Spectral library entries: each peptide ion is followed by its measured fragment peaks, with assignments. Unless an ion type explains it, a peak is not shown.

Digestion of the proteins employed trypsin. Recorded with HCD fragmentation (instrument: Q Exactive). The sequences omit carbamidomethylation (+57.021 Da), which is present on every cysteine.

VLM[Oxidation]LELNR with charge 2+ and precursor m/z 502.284
-----
• 72.082	577 = immonium V
• 84.045	72 = immonium E-H2O
• 86.097	999 = immonium L/I
• 102.055	86 = immonium E
• 104.053	37 = immonium M
• 175.119	180 = y1+
• 185.165	385 = a2+
• 200.139	70 = int. LN-CO
• 213.160	151 = b2+
• 215.139	89 = int. LE-CO
• 228.135	53 = int. LN
• 233.131	40 = int. LM[Oxidation]-CO
• 243.133	37 = int. LE
• 261.127	72 = int. LM[Oxidation]
• 289.161	40 = y2+
• 360.195	77 = b3+
• 364.208	77 = y6-CH4SO++
• 396.207	72 = y6++
• 402.246	102 = y3+
• 452.749	81 = y7++
• 470.287	72 = parent-CH4SO++
• 531.287	158 = y4+
• 644.372	371 = y5+
• 727.409	219 = y6-CH4SO+
• 791.407	241 = y6+
-----
ID confidence: very strong, 98%

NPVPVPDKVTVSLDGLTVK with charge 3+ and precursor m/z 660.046
-----
• 147.113	65 = y1+
• 169.133	255 = int. PV-CO
• 173.129	62 = int. VT-CO
• 184.108	37 = a2+
• 195.076	135 = b2-NH3+
• 197.128	178 = int. PV
• 201.123	46 = int. VT
• 212.103	321 = b2+
• 246.181	39 = y2+
• 286.141	40 = int. LDG
• 293.160	91 = b3-H2O+
• 294.144	567 = b3-NH3+
• 311.171	598 = b3+
• 341.182	166 = int. PDK
• 347.228	74 = y3+
• 440.250	150 = int. VPDK
• 507.288	42 = b5+
• 517.334	142 = y5+
• 541.296	51 = int. PDKVT
• 556.656	65 = y16+++
• 630.379	73 = y12++
• 632.361	125 = y6+
• 636.370	45 = int. PVPDKV
• 640.367	85 = int. PDKVTV
• 727.414	97 = y14-H2O++
• 736.421	999 = y14++
• 745.442	97 = y7+
• 785.952	66 = y15++
• 825.474	40 = y16-H2O++
• 832.477	350 = y8+
• 834.483	589 = y16++
• 884.019	66 = y17++
• 931.545	145 = y9+
• 1032.593	334 = y10+
• 1131.659	147 = y11+
• 1471.839	130 = y14+
-----
ID confidence: very strong, 99%

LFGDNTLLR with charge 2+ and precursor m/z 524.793
-----
• 74.061	61 = immonium T
• 86.097	999 = immonium L/I
• 87.056	18 = immonium N
• 120.081	795 = immonium F
• 173.055	44 = int. GD
• 175.119	105 = y1+
• 205.097	30 = int. FG
• 233.164	531 = a2+
• 261.159	122 = b2+
• 288.202	18 = y2+
• 401.285	17 = y3+
• 468.249	42 = y8++
• 502.334	18 = y4+
• 616.377	99 = y5+
• 731.397	75 = y6+
• 788.424	726 = y7+
• 935.482	255 = y8+
-----
ID confidence: very strong, 99%

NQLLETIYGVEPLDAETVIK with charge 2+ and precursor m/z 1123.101
-----
• 226.082	83 = b2-NH3+
• 243.108	488 = b2+
• 260.197	64 = y2+
• 339.165	64 = b3-NH3+
• 356.191	583 = b3+
• 460.312	85 = y4+
• 469.276	242 = b4+
• 581.293	55 = b5-NH3+
• 598.319	163 = b5+
• 660.394	153 = y6+
• 681.355	258 = b6-H2O+
• 699.366	166 = b6+
• 775.422	57 = y7+
• 794.439	263 = b7-H2O+
• 812.452	88 = b7+
• 957.506	68 = b8-H2O+
• 958.494	67 = b8-NH3+
• 985.554	450 = y9+
• 1096.588	73 = y10-H2O+
• 1114.590	589 = y10+
• 1213.667	151 = y11+
• 1270.686	756 = y12+
• 1433.750	999 = y13+
• 1546.834	178 = y14+
• 1647.883	224 = y15+
• 1776.927	192 = y16+
• 1890.008	106 = y17+
-----
ID confidence: very strong, 99%